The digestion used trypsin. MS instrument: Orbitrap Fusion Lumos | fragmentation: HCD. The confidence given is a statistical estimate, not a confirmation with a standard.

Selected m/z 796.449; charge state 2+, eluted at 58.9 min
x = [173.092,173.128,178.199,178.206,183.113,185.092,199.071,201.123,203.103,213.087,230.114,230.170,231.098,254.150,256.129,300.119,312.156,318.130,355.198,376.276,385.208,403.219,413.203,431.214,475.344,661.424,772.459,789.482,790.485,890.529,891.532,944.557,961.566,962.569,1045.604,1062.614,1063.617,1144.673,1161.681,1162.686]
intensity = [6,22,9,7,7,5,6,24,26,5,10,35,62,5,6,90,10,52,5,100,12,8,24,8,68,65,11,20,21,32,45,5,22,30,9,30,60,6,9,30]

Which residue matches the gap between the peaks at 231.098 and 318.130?
The step is 87.032; serine (S) has residue mass 87.032 and matches it.

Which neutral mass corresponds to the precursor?
Subtract 1.00728 from the m/z and multiply the result by 2: 1590.883 Da.

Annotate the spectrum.
376.276: y1; 475.344: y2; 661.424: y3; 789.482: y4; 890.529: y5; 961.566: y6; 1062.614: y7; 1161.681: y8; 231.098: b2; 318.130: b3; 431.214: b4; 772.459: y4-NH3; 213.087: b2-H2O; 300.119: b3-H2O; 413.203: b4-H2O; 203.103: a2; 403.219: a4; 173.092: int TA; 173.128: int SI-CO; 183.113: int SI-H2O; 201.123: int SI; 230.114: int TQ; 230.170: intact tag

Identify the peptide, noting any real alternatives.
{"TESIVTATQWVK(+229.16)": "confident, 99%"}

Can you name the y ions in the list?
y1, y2, y3, y4, y5, y6, y7 and y8.

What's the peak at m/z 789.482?
m/z 789.482: y4, the last 4 residues (QWVK), charge 1+.

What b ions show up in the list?
b2, b3 and b4.

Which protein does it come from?
Retinol dehydrogenase 16 (Rdh16, O54909), residues 87 to 98 (shared; other genes: 1).